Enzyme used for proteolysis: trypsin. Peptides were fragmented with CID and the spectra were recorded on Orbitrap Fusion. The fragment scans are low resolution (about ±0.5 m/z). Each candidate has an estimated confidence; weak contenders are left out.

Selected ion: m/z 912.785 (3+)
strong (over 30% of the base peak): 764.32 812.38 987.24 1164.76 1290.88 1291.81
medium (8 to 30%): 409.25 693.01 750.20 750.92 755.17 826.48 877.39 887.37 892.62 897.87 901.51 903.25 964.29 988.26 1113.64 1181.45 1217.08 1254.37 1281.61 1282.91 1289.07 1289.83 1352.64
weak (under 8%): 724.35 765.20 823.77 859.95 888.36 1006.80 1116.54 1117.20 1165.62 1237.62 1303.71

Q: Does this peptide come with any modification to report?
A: Yes, namely a TMTpro tag on the N-terminus.

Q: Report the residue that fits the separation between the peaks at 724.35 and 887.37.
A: For a gap of 163.02, the match is tyrosine (Y), with residue mass 163.06.

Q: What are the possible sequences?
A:
* (+304.21)-AESGDSLGSEDRDLLYSIDAYR: 0.99

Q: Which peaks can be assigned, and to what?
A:
409.25 y(3)
724.35 y(6)
887.37 y(7)
1113.64 y(9)
693.01 y(11)(2+)
987.24 y(17)(2+)
1116.54 y(20)(2+)
1181.45 y(21)(2+)
764.32 b(5)
1237.62 b(10)
1352.64 b(11)
755.17 b(12)(2+)
812.38 b(13)(2+)
1164.76 b(19)(2+)
1281.61 b(21)(2+)
859.95 b(14)-H2O(2+)
765.20 b(5) iso1